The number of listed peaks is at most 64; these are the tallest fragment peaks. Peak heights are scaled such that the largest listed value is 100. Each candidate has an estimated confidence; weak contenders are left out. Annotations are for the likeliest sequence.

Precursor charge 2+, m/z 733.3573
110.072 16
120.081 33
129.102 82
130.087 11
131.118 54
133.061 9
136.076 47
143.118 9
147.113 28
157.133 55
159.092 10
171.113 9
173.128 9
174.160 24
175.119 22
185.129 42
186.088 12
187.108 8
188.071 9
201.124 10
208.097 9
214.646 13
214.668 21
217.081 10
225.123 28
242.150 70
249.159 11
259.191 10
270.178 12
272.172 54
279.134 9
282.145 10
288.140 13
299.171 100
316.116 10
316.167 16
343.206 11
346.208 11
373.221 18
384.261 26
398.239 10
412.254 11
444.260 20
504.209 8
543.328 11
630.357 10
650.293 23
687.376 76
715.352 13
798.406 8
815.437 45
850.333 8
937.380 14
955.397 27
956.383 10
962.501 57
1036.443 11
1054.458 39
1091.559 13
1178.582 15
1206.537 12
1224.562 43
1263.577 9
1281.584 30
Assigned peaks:
175.12 → y1
272.17 → y2
373.22 → y3
444.26 → y4
543.33 → y5
630.36 → y6
687.38 → y7
815.44 → y8
962.50 → y9
1091.56 → y10
1178.58 → y11
1281.58 → y12
185.13 → b2
288.14 → b3
504.21 → b5
798.41 → y8-NH3
1263.58 → y12-H2O
157.13 → a2
120.08 → imm. F
Putative peptide: ALCSEFQGSVATPR 99%
Molecular formula: C62H100N18O21S
Mass error: -2.1 ppm
Intensity explained: 36%
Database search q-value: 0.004
Taxon: Mus musculus
Observed mass: 1464.700 Da
Residues whose order the peaks leave open: A1-L2

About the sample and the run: In terms of species, the sample is from Mus musculus. Experimental condition: material: testis; genotype: wild type; time: adult; extract: immunoprecipitate. Enzyme used for proteolysis: trypsin. The data come from Q Exactive. Peaks come from MaxQuant's processed lists, in which most multiply charged fragments are given as 1+.